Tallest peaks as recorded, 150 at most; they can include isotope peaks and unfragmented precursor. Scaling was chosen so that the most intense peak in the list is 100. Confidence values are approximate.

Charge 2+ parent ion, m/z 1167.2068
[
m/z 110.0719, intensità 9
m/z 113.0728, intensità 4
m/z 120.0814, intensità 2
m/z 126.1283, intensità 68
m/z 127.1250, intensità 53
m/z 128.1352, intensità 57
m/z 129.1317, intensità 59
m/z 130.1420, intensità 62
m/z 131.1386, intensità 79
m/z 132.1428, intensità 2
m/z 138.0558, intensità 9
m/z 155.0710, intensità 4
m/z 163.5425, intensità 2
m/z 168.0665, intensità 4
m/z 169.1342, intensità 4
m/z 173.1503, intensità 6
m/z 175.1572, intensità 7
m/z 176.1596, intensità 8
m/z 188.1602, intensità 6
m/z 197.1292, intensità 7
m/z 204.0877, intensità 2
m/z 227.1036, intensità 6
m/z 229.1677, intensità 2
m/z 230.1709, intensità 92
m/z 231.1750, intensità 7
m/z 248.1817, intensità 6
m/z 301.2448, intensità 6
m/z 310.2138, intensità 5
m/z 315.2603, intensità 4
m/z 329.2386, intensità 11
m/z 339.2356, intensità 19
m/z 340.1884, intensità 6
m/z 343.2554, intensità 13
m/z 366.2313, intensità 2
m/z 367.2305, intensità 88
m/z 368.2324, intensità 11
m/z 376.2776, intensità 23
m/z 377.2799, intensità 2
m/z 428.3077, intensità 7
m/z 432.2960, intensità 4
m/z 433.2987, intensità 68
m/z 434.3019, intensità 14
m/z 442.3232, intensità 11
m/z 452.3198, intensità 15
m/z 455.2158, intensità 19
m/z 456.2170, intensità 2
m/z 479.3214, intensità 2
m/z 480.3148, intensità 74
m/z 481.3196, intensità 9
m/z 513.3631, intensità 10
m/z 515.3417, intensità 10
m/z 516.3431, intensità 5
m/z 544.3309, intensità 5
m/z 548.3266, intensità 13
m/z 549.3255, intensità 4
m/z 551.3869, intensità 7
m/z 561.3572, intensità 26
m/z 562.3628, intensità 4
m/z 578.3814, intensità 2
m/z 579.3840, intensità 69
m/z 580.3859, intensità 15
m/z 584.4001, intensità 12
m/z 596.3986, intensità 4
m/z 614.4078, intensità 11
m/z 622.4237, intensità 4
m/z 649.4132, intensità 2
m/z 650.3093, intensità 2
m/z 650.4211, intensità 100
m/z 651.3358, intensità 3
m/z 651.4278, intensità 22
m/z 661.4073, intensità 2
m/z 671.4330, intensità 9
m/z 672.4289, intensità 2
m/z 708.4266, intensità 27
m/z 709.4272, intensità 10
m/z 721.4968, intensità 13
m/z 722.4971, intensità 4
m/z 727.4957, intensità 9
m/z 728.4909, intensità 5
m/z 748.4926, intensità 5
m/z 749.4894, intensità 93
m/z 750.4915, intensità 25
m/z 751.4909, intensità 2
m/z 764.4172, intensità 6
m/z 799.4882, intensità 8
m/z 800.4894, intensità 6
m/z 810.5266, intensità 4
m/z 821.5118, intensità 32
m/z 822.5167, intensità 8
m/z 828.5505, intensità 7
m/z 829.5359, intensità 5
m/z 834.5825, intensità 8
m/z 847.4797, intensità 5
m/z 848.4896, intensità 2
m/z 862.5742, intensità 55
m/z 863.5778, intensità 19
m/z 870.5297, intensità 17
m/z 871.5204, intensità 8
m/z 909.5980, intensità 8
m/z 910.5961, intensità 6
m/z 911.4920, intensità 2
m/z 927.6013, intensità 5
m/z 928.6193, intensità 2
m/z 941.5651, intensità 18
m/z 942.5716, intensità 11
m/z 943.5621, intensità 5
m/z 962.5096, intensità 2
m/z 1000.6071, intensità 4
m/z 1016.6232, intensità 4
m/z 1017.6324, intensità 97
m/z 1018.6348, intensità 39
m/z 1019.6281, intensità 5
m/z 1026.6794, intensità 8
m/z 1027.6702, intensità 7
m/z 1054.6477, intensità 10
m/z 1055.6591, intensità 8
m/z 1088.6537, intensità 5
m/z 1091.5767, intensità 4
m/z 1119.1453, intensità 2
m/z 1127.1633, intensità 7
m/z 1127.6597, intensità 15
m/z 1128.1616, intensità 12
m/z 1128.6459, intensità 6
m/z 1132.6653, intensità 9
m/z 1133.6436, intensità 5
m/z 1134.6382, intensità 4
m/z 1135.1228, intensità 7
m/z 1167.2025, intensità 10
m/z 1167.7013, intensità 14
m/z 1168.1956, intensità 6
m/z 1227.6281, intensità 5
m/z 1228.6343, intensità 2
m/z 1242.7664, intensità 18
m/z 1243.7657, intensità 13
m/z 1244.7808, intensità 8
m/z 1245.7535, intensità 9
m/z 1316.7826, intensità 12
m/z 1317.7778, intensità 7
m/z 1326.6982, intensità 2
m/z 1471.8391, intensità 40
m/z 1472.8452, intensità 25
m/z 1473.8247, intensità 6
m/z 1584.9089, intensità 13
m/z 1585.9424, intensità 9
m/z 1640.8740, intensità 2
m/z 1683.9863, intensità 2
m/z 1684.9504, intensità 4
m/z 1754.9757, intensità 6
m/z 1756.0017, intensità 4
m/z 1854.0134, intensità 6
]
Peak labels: y1 +K(+229.16) (376.2776) | y2 +G (433.2987) | y3 +Q (561.3572) | y4 +F (708.4266) | y5 +L (821.5118) | y7 +PV (1017.6324) | y8 +D (1132.6653) | y9 +I (1245.7535) | y11 +PE (1471.8391) | y13 +VL (1683.9863) | b1 +(+229.16)-H (367.2305) | b2 +I (480.3148) | b3 +V (579.3840) | b4 +A (650.4211) | b5 +V (749.4894) | b6 +L (862.5742) | b10 (1316.7826) | y3-NH3 (544.3309) | y7-NH3 (1000.6071) | a1 (339.2356) | a2 (452.3198) | a3 (551.3869) | a4 (622.4237) | a5 (721.4968) | a6 (834.5825) | p 2+ (1167.2025) | PV-CO internal (169.1342) | PV internal (197.1292) | PE internal (227.1036) | VLP internal (310.2138) | LPE internal (340.1884) | PEID internal (455.2158) | PEIDPV internal (651.3358) | imm. H (110.0719) | imm. F (120.0814) | cleaved tag (230.1709) | reporter (126.1283) | reporter (127.1250) | reporter (128.1352) | reporter (129.1317) | reporter (130.1420) | reporter (131.1386) | reporter 13C (132.1428) | cleaved tag 13C (231.1750) | b1 13C (368.2324) | y1 13C (377.2799) | y2 13C (434.3019) | PEID internal 13C (456.2170) | b2 13C (481.3196) | y3 13C (562.3628) | b3 13C (580.3859) | b4 13C (651.4278) | y4 13C (709.4272) | a5 13C (722.4971) | b5 13C (750.4915) | b5 13C2 (751.4909) | y5 13C (822.5167) | b6 13C (863.5778) | y7 13C (1018.6348) | p 2+ 13C (1167.7013) | p 2+ 13C2 (1168.1956) | b10 13C (1317.7778) | y11 13C (1472.8452)
Likeliest peptide: (+229.16)-HIVAVLPEIDPVLFQGK(+229.16), 0.99
Modifications: a TMT 6/10/11-plex tag on the N-terminus and a TMT 6/10/11-plex tag on K17; Precursor mass error: +2.8 ppm; Explained intensity: 75%; Bonds covered: 14 of 16; Protein's organism: Homo sapiens; Precursor neutral mass: 2332.399 Da; Stretches of unproven order: P7-E8, P11-V12

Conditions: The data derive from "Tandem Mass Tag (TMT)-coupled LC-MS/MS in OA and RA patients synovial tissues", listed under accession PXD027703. The sample is from Homo sapiens. Experimental condition: run type: fraction series; material: synovial tissue; mixed groups: rheumatoid arthritis pools and osteoarthritis pools; extract: high pH reversed-phase peptide fraction. Proteins were cut into peptides with trypsin. Instrument = Q Exactive; fragmentation = HCD.